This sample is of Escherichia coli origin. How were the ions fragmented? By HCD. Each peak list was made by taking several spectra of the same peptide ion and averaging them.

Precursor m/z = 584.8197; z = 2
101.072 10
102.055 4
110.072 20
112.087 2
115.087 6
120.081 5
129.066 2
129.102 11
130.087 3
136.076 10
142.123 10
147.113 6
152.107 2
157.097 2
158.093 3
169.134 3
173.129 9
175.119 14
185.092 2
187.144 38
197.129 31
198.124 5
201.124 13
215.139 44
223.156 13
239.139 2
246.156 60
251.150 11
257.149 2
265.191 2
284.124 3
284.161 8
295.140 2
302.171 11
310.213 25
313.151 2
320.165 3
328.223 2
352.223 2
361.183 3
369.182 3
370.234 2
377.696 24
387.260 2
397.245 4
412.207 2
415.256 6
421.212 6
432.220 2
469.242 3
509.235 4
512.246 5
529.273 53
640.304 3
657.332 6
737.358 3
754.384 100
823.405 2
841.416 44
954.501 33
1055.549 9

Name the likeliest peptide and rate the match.
ITLSPQPADAR
Probability correct: 0.99
Runners-up: none in contention

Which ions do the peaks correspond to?
y1 175.119, y2 246.156, y3 361.183, y4 432.220, y5 529.273, y6 657.332, y7 754.384, y7²⁺ 377.696, y8 841.416, y8²⁺ 421.212, y9 954.501, y10 1055.549, b2 215.139, b3 328.223, b4 415.256, y1-NH3 158.093, y5-NH3 512.246, y6-NH3 640.304, y6-H2O²⁺ 320.165, y7-NH3 737.358, y7-NH3²⁺ 369.182, y8-H2O 823.405, y8-H2O²⁺ 412.207, y9-NH3²⁺ 469.242, b2-H2O 197.129, b3-H2O 310.213, b4-H2O 397.245, a2 187.144, a4 387.260, int(SP-CO) 157.097, int(LS-CO) 173.129, int(SP) 185.092, int(LS) 201.124, int(PAD) 284.124, int(TLS-H2O) 284.161, int(SPQ-H2O) 295.140, int(TLS) 302.171, int(SPQ) 313.151, int(PQPAD) 509.235, imm(Q) 101.072, imm(R-NH3) 112.087

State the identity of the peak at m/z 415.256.
The identity of the m/z 415.256 peak is b4: the first 4 residues (ITLS), charge 1+.

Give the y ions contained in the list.
y1, y2, y3, y4, y5, y6, y7, y8, y9 and y10.

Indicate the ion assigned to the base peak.
At m/z 754.384 the ion is y7, which denotes the last 7 residues (PQPADAR), charge 1+.

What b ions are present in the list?
b2, b3 and b4.